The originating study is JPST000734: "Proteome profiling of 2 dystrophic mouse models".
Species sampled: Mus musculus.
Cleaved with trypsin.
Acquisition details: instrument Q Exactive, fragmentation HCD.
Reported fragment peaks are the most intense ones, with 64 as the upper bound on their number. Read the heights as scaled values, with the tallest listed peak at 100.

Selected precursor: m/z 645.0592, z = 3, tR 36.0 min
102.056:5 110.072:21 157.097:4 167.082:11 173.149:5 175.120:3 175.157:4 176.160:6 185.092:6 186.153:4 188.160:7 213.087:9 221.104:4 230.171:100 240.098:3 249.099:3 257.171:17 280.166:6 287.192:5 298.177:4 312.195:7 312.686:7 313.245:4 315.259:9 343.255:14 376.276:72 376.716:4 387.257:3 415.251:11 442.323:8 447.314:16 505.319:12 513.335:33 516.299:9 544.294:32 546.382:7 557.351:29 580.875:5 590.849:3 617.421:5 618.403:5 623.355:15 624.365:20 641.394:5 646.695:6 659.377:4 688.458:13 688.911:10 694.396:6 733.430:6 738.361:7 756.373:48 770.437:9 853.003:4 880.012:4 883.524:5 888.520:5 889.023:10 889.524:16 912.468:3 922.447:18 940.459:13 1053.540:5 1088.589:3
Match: (+229.16)-LVDSEK(+229.16)DAAVAK(+229.16) [0.99]
Monoisotopic mass: 1932.1500 Da | Error: +3.0 ppm | Intensity explained: 43% | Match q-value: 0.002 | Source protein: Calsequestrin-1 (Casq1, O09165) | Position in protein: 108-119 | Measured neutral mass: 1932.156 Da
Marked peaks: {"102.06": "imm. E", "230.17": "whole tag", "315.26": "a1", "343.26": "b1", "376.28": "y1", "442.32": "b2", "447.31": "y2", "546.38": "y3", "557.35": "b3", "580.88": "y7 2+", "617.42": "y4", "623.36": "b7 2+", "688.46": "y5", "688.91": "y9 2+", "694.40": "b9 2+", "770.44": "b11-H2O 2+"}